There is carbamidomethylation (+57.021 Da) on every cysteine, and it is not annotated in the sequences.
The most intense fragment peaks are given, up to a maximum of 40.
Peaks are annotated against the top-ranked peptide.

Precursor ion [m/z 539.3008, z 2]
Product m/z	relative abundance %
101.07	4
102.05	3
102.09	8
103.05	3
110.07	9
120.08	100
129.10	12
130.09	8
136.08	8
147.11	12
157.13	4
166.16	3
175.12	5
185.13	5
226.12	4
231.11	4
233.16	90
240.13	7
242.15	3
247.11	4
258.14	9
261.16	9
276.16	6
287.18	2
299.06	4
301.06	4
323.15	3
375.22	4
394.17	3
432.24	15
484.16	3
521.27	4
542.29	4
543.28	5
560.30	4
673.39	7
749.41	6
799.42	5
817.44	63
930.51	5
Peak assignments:
147.11 → y(1) +K
276.16 → y(2) +E
375.22 → y(3) +V
432.24 → y(4) +G
560.30 → y(5) +Q
673.39 → y(6) +L
817.44 → y(8) +GS
930.51 → y(9) +I
261.16 → b(2) +FI
129.10 → y(1)-18
130.09 → y(1)-17
258.14 → y(2)-18
542.29 → y(5)-18
543.28 → y(5)-17
799.42 → y(8)-18
233.16 → a(2)
242.15 → LQ internal
101.07 → imm Q
102.05 → imm E
120.08 → imm F
Proposed peptide: FIGSLQGVEK (almost certain)
Mods: none
Molecular formula: C49H80N12O15
Error: +0.4 ppm
Share of listed intensity explained: 80%
Bond coverage: 8 of 9
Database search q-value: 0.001

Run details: Digestion was done with trypsin. Spectrometer: Q Exactive. Note that fragments of known charge are reported as if singly charged.